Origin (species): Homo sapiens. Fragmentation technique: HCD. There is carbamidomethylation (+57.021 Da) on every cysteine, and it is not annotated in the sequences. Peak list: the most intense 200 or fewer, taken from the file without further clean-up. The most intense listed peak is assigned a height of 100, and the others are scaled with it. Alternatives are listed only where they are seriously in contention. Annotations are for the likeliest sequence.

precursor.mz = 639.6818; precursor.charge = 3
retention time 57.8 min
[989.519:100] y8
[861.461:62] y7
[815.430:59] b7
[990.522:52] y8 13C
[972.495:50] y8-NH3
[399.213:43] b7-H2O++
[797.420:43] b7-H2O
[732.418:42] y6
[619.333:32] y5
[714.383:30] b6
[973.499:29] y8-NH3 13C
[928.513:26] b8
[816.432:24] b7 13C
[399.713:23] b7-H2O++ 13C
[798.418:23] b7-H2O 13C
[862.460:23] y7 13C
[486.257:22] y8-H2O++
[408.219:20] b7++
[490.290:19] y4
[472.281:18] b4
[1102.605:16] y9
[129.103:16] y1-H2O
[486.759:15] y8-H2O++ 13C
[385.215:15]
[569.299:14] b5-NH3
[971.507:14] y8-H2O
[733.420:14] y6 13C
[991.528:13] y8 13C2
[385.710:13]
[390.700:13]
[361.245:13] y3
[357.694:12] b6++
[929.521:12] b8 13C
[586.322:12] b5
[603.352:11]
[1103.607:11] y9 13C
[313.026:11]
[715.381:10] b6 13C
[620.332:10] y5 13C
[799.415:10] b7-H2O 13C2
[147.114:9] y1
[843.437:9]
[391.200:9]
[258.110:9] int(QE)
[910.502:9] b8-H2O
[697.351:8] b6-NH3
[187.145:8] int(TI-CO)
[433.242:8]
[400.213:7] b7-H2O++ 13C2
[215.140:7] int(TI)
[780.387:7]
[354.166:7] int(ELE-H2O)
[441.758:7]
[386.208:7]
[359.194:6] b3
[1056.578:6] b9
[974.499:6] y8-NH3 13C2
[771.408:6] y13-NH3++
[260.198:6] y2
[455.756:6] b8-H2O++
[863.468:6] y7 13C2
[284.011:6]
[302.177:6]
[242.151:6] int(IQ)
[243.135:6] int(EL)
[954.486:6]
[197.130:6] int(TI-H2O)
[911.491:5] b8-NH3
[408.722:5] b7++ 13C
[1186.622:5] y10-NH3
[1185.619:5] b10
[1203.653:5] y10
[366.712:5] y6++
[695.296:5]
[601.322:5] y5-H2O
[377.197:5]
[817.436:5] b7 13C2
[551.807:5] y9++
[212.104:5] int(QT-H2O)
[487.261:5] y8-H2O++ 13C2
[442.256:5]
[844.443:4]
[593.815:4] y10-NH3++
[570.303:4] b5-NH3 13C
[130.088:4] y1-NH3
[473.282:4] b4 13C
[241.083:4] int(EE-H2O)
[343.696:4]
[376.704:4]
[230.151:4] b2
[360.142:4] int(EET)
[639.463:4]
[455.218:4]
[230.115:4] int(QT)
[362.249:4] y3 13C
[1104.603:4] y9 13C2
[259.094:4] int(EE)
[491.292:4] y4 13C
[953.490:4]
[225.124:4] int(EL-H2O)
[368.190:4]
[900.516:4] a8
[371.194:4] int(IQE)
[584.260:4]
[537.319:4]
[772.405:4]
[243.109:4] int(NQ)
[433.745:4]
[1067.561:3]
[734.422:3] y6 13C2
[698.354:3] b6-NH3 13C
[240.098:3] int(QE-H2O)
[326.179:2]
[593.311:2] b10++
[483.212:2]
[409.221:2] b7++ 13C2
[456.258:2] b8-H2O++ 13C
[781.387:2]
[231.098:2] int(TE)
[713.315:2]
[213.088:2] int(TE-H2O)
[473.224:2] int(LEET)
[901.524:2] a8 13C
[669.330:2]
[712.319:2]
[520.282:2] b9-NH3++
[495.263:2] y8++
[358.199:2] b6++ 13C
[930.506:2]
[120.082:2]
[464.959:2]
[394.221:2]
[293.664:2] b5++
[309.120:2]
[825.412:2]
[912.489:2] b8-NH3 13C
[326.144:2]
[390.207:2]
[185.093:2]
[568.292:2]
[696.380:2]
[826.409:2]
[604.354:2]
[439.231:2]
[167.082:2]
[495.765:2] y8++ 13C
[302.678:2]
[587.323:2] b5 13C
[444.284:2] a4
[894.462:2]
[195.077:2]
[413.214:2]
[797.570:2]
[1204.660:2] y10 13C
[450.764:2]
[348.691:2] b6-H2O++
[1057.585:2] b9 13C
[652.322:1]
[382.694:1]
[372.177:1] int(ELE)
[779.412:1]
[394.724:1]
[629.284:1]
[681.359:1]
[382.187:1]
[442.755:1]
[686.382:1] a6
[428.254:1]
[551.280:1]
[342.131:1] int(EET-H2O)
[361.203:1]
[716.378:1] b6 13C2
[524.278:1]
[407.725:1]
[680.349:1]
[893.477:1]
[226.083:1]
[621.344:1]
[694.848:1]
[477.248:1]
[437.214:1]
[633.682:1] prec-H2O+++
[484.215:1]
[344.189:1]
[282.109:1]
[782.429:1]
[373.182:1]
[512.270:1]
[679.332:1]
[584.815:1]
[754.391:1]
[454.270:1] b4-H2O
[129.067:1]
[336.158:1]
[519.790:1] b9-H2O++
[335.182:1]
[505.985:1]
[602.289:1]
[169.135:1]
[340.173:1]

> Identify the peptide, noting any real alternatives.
{"KTELNQTIQELEETLK": "99%"}